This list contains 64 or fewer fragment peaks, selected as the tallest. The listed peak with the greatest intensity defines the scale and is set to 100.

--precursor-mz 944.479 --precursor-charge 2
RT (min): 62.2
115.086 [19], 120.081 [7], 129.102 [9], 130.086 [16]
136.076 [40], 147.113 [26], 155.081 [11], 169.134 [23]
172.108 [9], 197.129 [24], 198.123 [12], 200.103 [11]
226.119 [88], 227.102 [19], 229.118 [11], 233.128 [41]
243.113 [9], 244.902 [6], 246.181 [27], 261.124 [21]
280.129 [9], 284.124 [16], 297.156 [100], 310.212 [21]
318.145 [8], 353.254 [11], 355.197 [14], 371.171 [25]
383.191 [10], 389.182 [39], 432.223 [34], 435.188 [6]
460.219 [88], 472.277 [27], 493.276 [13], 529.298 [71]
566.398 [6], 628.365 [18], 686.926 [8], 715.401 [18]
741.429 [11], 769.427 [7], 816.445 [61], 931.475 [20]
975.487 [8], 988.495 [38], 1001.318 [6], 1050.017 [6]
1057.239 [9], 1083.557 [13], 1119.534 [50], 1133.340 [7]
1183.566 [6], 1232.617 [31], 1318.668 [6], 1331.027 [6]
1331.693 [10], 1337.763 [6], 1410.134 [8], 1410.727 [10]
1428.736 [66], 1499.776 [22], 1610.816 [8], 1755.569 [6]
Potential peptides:
#1 YPQAPVIMGN(deam)TSVGPEVK, probability 99%
Theoretical neutral mass: 1886.9448 Da; Matched intensity: 87%; Backbone bonds with an ion: 15 of 17; Organism: Homo sapiens
Peaks accounted for: y1-H2O at 129.102, y1-NH3 at 130.086, imm Y at 136.076, y1 at 147.113, int. GP at 155.081, int. PV-CO at 169.134, int. QA-CO at 172.108, int. PV at 197.129, int. PQ-CO at 198.123, int. QA at 200.103, int. PQ at 226.119, int. PE at 227.102, int. EV at 229.118, a2 at 233.128, b2-H2O at 243.113, y2 at 246.181, b2 at 261.124, int. GPE at 284.124, int. PQA at 297.156, int. PVI at 310.212, b3-H2O at 371.171, int. VGPE at 383.191, b3 at 389.182, a4 at 432.223, b4 at 460.219, y4 at 472.277, int. PQAPV at 493.276, y5 at 529.298, y6 at 628.365, y7 at 715.401, a7 at 741.429, b7 at 769.427, y8 at 816.445, y9 at 931.475, y10 at 988.495, y11 at 1119.534, y12 at 1232.617, y13 at 1331.693, y14-H2O at 1410.727, y14 at 1428.736, y15 at 1499.776, y16-NH3 at 1610.816

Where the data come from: Sample from Homo sapiens. Sample conditions: clinical group: histologically normal; time: adult; material: liver; extract: basic reversed-phase peptide fractionation; method: basic reversed-phase fractionation, LTQ Orbitrap Elite; fraction: 09. The proteins underwent trypsin digestion. Fragmentation was carried out by HCD.